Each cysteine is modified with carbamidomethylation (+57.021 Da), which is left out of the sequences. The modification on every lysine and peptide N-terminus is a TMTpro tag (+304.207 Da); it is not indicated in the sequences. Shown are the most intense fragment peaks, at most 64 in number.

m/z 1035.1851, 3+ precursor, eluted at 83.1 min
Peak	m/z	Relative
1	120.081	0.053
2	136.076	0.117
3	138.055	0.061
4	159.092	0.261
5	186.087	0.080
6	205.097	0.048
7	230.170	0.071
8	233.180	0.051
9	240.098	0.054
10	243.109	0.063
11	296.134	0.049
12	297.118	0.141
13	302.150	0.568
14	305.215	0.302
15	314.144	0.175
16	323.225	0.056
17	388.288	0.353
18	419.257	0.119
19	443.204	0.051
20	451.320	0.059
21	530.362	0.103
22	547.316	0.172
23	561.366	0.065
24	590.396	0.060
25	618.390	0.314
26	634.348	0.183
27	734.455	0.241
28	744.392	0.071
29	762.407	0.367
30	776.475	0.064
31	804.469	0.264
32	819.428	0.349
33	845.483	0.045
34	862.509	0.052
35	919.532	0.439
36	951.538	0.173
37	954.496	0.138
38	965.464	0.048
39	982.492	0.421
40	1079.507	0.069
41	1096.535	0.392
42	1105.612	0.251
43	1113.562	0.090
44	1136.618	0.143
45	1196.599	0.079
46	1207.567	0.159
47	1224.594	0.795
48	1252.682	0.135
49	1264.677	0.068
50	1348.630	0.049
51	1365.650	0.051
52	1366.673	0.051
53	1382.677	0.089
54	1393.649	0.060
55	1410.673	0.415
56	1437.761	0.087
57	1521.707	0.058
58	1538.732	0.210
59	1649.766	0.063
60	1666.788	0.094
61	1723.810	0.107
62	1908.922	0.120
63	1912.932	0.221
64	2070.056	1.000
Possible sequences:
* NQSQGYNQWQQGQFWGQKPW, probability 0.99
Formula: C130[13C]14H201N35[15N]4O38 | Cleavages seen: 19 of 19 | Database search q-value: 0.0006 | Order not shown by the fragments: none
Annotation: 1224.594 [b8], 302.150 [y2], 919.532 [y5], 982.492 [b6], 1410.673 [b9], 1096.535 [b7], 762.407 [b4], 819.428 [b5], 618.390 [int(GQK)], 305.215 [intact tag], 804.469 [int(WGQK)], 159.092 [W immonium], 1105.612 [y6], 734.455 [y3], 1538.732 [b10], 634.348 [b3], 314.144 [int(QQG)], 547.316 [b2], 1207.567 [b8-NH3], 954.496 [a6], 1252.682 [y7], 419.257 [b1], 136.076 [Y immonium], 1723.810 [b12], 530.362 [int(KP)], 1666.788 [b11], 1382.677 [a9], 1437.761 [y9], 186.087 [int(QG)], 1196.599 [a8], 744.392 [b4-H2O], 1079.507 [b7-NH3], 561.366 [int(QK)], 243.109 [int(NQ)], 1649.766 [b11-NH3], 1393.649 [b9-NH3], 1521.707 [b10-NH3], 120.081 [F immonium], 862.509 [y4], 443.204 [int(QWQ)], 205.097 [y1], 965.464 [b6-NH3], 845.483 [y4-NH3]

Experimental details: The sample is from Rattus norvegicus. Conditions of this sample: material: hippocampus; time: aged (70 weeks old at start); tmt mix: ethanol gavage and water gavage rats; fraction: 13. Enzyme used for proteolysis: trypsin. Acquired on Q Exactive HF.